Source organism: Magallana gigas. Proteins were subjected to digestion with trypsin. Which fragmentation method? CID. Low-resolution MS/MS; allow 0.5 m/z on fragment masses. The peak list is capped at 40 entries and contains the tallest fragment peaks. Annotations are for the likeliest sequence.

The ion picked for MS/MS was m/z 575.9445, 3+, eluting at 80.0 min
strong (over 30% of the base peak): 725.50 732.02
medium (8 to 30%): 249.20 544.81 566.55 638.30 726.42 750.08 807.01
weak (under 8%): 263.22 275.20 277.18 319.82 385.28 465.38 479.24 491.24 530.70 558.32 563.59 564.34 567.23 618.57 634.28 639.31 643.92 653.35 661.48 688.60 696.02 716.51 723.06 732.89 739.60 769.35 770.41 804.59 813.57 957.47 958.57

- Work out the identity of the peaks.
  275.20 y2 +QK, 491.24 y4 +TD, 638.30 y5 +F, 769.35 y6 +M, 385.28 y6 2+, 643.92 y10 2+, 725.50 y11 2+ +Y, 807.01 y12 2+ +Y, 277.18 b2 +LY, 957.47 b7, 479.24 b7 2+, 544.81 b8 2+ +M, 249.20 a2, 639.31 y5 isotope, 770.41 y6 isotope, 958.57 b7 isotope

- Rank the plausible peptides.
  LYYKEPYMFTDQK
Conf.: firm

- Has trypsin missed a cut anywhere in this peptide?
  1 missed, following K4.